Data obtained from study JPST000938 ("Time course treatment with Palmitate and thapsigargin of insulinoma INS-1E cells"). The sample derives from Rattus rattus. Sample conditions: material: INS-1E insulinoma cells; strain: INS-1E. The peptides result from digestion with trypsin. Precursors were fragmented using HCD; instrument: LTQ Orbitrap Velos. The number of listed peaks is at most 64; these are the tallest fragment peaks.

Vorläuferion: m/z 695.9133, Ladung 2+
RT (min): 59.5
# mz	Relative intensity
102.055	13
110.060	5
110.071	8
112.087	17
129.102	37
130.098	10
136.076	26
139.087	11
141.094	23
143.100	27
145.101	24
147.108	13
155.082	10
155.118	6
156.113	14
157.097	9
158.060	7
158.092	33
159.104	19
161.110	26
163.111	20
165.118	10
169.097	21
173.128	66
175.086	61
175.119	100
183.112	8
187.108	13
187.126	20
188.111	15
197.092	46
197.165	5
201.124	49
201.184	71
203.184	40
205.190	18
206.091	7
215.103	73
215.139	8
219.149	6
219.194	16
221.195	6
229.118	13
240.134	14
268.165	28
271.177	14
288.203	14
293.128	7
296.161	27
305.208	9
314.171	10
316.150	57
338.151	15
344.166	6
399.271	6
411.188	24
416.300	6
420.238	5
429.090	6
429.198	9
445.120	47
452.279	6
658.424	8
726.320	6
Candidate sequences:
#1 [Acetyl]-ATVDLEK[iTRAQ8plex]LR (99%)
Mods: acetylation on the N-terminus and an iTRAQ 8-plex tag on K7
Formula: C54[13C]7H107N16[15N]O19
Error: -1.0 ppm
Backbone bonds with an ion: 5 of 8
Source protein: ATP-dependent 6-phosphofructokinase, liver type (Pfkl, P30835)
Position in protein: 2-10
Order not fixed by the main ion series: A1-T2, L5-K7
Identified fragments:
  175.119 y1
  215.103 b2
  316.150 internal-TVD
  197.092 b2-H2O
  158.092 y1-NH3
  296.161 b3-H2O
  411.188 b4-H2O
  112.087 imm R-NH3
  271.177 y2-NH3
  288.203 y2
  102.055 imm E
  187.108 a2
  314.171 b3
  429.198 b4
  305.208 intact tag